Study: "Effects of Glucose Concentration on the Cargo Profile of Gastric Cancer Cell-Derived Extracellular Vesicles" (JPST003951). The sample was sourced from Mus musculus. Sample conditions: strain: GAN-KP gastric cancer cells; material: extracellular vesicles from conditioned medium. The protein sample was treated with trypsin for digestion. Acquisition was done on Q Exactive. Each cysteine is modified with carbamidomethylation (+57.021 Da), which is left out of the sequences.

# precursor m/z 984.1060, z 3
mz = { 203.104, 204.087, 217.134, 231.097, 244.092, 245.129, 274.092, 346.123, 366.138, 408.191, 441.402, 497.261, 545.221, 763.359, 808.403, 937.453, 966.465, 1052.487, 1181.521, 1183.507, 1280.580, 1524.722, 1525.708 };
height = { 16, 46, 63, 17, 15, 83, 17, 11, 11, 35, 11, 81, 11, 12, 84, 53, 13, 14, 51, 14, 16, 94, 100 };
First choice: TEDQACGGSLPFYPFVEDEPVDQGHR
How sure: strong
Other contenders: none
Molecular formula: C128H184N34O45S | Mass error: +2.9 ppm | Cleavages seen: 11 of 25 | Precursor neutral mass: 2949.296 Da
Fragment ions: {"a2": 203.10, "int(PF-CO)": 217.13, "b2": 231.10, "int(DQ)": 244.09, "int(PF)": 245.13, "b3": 346.12, "int(PFY)": 408.19, "y4": 497.26, "b5": 545.22, "y7": 808.40, "y8": 937.45, "y16++": 966.47, "y9": 1052.49, "y10": 1181.52, "y11": 1280.58, "y13": 1524.72}